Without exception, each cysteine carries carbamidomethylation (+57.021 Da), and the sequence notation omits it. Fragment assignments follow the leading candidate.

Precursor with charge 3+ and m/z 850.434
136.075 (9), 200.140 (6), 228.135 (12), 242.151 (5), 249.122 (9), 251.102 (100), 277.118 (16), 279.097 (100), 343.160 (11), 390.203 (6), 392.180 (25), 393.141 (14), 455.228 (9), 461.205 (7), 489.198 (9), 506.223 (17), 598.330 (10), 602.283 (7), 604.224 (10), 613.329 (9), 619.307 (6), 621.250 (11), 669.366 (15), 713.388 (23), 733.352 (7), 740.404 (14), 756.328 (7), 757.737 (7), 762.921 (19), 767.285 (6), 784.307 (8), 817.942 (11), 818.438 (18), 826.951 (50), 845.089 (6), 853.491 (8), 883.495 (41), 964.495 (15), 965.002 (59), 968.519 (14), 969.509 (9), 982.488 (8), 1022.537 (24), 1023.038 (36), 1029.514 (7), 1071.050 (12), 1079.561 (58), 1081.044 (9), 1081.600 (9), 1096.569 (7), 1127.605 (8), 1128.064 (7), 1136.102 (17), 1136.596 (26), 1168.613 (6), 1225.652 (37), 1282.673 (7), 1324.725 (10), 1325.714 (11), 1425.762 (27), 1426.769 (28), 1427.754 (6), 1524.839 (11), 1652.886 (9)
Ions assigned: {"598.33": "y5", "669.37": "y6 +A", "740.40": "y7 +A", "853.49": "y8 +L", "968.52": "y9 +D", "1081.60": "y10 +L", "1225.65": "y12 +GS", "613.33": "y12²⁺", "1324.73": "y13 +V", "1425.76": "y14 +T", "713.39": "y14²⁺", "1524.84": "y15 +V", "762.92": "y15²⁺", "1652.89": "y16 +Q", "826.95": "y16²⁺", "883.50": "y17²⁺ +I", "1022.54": "y19²⁺ +DY", "1079.56": "y20²⁺ +N", "1136.10": "y21²⁺ +L", "757.74": "y21³⁺", "279.10": "b2 +DY", "392.18": "b3 +L", "506.22": "b4 +N", "621.25": "b5 +D", "784.31": "b6 +Y", "817.94": "y16-H2O²⁺", "818.44": "y16-NH3²⁺", "1071.05": "y20-NH3²⁺", "489.20": "b4-NH3", "604.22": "b5-NH3", "767.29": "b6-NH3", "251.10": "a2", "200.14": "internal-LN-CO", "228.14": "internal-LN", "242.15": "internal-IQ", "343.16": "internal-LND", "393.14": "internal-NDY", "136.08": "Y immonium", "1023.04": "y19²⁺+i", "1136.60": "y21²⁺+i", "1426.77": "y14+i"}
Likeliest peptide: DYLNDYIQVTVGSLDLAASHNIK (confidence 99%)
Elemental formula: C113H177N29O38 | Theoretical neutral mass: 2548.2809 Da | Bond coverage: 16 of 22 | Taxon: Schizosaccharomyces pombe | Neutral mass: 2548.280 Da | Order not shown by the fragments: D1-Y2, G12-S13, S19-K23

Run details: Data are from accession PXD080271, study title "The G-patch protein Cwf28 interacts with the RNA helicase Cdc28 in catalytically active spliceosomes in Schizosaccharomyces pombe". The sample material stems from Schizosaccharomyces pombe. The sample: strain: h- cwf28-TAP::KanMX4; genotype: Cwf28 C-terminally TAP-tagged; material: tandem affinity purification eluate from cells; treatment: bait: Cwf28-TAP; medium: YE + 5S, 32 °C; extract: tandem affinity purification, tryptic digest. Digested with trypsin. Instrument: LTQ Orbitrap Elite, HCD.